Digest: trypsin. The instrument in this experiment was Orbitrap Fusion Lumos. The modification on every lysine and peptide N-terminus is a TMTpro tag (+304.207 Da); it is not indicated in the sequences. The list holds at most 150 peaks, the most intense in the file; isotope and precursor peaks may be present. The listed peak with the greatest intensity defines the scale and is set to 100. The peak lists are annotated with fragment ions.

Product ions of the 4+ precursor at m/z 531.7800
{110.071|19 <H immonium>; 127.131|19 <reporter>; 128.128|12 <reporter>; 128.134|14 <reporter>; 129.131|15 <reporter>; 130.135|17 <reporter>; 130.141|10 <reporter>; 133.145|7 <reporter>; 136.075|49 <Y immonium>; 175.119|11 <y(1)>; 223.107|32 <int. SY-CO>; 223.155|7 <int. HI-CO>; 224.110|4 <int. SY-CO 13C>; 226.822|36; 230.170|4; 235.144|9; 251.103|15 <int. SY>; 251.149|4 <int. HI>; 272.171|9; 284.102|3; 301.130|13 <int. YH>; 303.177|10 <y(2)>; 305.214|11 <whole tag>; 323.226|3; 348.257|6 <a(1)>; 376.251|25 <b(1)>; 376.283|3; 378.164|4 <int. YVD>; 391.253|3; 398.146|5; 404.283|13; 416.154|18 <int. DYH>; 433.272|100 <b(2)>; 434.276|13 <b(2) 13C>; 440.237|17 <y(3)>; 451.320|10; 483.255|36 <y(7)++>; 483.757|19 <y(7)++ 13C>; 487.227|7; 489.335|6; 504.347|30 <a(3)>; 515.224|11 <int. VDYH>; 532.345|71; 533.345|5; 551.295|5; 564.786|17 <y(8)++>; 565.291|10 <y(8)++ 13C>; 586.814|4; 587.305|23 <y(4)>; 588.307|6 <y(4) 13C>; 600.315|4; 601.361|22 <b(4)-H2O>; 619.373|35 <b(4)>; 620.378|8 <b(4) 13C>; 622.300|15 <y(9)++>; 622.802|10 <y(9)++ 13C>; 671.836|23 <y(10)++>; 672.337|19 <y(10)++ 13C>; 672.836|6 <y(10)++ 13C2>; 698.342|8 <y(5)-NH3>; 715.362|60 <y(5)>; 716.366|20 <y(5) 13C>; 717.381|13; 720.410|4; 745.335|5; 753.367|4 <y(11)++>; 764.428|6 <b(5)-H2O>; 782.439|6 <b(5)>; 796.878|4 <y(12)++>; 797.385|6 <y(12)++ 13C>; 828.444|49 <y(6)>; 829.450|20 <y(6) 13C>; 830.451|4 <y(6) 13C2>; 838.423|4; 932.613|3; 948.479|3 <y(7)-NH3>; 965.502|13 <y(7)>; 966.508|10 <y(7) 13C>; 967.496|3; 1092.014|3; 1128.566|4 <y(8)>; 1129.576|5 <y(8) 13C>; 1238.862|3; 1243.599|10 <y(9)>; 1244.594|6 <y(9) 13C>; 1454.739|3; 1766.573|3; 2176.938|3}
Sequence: AGVSYVDYHIQFHQR (very strong)
Mass error: +1.7 ppm
Intensity explained: 80%
Cleavages seen: 14 of 14
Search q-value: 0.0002
Order taken from the database: none